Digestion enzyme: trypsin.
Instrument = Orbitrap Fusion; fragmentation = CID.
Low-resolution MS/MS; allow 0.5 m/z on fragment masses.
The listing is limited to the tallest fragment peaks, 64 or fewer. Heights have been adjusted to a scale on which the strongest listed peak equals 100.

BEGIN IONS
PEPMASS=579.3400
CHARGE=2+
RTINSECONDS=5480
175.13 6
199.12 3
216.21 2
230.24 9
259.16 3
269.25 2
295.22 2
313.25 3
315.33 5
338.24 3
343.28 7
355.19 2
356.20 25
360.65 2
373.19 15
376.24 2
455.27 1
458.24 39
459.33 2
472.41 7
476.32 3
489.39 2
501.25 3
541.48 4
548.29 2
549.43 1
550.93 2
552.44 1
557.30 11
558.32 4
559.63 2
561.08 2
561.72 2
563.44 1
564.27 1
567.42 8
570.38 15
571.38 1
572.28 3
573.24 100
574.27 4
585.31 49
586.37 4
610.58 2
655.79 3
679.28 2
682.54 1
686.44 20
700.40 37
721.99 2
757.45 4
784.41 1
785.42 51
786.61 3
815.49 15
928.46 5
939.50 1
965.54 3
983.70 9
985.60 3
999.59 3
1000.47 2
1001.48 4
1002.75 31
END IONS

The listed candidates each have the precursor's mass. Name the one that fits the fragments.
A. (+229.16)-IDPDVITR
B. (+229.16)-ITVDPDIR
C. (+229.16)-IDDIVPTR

C - (+229.16)-IDDIVPTR. b and y ion matches: 6 for A, 4 for B and 12 for C.

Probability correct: 99%
Assigned peaks:
175.13: y1
259.16: y2-NH3
315.33: a1
343.28: b1
356.20: y3-NH3
373.19: y3
458.24: b2
459.33: b2 isotope
472.41: y4
567.42: y5-H2O
570.38: p-H2O++
573.24: b3
574.27: b3 isotope
585.31: y5
586.37: y5 isotope
686.44: b4
700.40: y6
757.45: a5
785.42: b5
786.61: b5 isotope
815.49: y7
965.54: b7-H2O
983.70: b7